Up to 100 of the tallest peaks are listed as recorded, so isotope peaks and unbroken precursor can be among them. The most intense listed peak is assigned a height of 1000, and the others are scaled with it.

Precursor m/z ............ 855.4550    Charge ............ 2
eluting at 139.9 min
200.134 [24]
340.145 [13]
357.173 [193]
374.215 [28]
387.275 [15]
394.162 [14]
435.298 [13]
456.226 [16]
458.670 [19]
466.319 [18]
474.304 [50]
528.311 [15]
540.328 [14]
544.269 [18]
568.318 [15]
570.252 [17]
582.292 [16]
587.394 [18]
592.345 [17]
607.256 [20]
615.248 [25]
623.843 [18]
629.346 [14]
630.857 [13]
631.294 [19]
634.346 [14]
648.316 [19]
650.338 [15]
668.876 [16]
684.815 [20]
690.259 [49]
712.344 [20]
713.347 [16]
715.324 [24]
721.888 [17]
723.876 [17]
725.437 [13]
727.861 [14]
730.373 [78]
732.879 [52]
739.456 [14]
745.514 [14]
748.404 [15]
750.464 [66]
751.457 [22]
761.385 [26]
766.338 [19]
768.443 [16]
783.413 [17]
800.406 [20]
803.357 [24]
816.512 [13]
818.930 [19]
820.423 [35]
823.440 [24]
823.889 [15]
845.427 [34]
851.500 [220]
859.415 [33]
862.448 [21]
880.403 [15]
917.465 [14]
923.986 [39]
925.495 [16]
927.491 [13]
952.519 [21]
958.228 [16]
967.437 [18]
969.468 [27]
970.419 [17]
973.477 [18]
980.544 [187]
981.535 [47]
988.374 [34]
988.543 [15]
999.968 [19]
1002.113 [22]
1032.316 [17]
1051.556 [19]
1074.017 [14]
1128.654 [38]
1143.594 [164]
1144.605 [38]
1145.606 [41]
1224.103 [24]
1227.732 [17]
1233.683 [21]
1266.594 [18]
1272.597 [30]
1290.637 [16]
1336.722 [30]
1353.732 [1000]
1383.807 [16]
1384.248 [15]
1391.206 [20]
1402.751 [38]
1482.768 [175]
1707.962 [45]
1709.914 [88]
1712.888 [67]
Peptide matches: none found

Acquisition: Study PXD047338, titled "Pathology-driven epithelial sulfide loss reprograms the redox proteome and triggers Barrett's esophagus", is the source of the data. The sample under study is from Homo sapiens. Experimental condition: material: esophageal biopsy. The sample was digested using trypsin. Acquired on timsTOF Pro 2.